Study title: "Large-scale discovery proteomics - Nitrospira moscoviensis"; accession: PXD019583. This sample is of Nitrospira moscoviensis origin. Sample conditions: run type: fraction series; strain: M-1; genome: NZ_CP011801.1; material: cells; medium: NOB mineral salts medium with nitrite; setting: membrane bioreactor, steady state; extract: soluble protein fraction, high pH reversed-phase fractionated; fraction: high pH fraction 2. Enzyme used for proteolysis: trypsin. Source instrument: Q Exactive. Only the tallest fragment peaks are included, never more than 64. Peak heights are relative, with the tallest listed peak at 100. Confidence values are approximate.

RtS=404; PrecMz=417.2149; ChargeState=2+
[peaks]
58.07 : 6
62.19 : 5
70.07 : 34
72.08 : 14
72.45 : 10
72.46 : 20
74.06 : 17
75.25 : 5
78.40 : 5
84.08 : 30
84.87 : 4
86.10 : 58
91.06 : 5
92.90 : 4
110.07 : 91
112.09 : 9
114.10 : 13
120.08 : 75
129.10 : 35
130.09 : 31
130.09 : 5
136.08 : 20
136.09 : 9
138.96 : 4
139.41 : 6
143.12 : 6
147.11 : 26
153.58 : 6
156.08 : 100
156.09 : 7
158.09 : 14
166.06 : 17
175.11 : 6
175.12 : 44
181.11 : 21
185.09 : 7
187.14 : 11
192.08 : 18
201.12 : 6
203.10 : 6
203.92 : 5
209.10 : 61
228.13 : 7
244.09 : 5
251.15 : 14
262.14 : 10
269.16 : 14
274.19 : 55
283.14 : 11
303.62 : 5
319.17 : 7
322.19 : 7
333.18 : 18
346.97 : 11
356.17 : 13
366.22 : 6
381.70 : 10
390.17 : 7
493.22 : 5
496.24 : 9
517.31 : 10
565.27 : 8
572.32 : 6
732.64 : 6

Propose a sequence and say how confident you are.
AHLNELH (0.95)

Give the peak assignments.
86.10 → Imm-L/I
110.07 → Imm-H
156.08 → y1
181.11 → a2
209.10 → b2
251.15 → y2-18
269.16 → y2
283.14 → b5^2
322.19 → b3
381.70 → y6^2
565.27 → b5

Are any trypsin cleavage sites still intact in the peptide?
No.